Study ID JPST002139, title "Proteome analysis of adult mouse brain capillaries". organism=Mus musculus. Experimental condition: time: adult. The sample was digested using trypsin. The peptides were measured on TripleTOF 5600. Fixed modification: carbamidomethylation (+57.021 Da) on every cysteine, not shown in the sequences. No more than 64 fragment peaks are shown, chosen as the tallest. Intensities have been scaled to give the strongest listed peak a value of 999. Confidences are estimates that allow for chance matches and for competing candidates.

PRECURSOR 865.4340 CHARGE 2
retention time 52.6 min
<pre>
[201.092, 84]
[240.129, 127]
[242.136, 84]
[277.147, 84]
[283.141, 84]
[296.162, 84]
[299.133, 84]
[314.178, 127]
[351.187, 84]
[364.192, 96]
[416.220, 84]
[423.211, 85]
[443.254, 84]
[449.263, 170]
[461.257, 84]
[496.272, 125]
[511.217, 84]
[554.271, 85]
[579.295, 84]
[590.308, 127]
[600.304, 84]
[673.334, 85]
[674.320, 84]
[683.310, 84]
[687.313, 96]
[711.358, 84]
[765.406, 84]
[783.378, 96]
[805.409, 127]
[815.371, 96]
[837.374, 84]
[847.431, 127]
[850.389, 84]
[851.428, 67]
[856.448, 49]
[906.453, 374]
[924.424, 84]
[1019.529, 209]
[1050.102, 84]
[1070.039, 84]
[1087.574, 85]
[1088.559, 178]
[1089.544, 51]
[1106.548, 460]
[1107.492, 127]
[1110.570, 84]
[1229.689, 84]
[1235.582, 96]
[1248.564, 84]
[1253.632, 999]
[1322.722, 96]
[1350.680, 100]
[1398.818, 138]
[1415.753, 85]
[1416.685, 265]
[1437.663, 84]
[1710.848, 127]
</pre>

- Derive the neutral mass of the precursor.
  The expression (m/z − 1.00728) × 2 evaluates to 1728.853 Da.

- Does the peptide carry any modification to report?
  No, nothing to report.

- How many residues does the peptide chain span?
  15 residues long.

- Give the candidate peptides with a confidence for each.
  * EALYFSLTNTEQSVK (almost certain)

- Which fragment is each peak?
  b3-H2O = 296.162, y4-H2O = 443.254, y5 = 590.308, y6-NH3 = 674.320, y13++ = 765.406, y7 = 805.409, y8 = 906.453, y9 = 1019.529, y10-H2O = 1088.559, y10-NH3 = 1089.544, y10 = 1106.548, y11 = 1253.632, y12 = 1416.685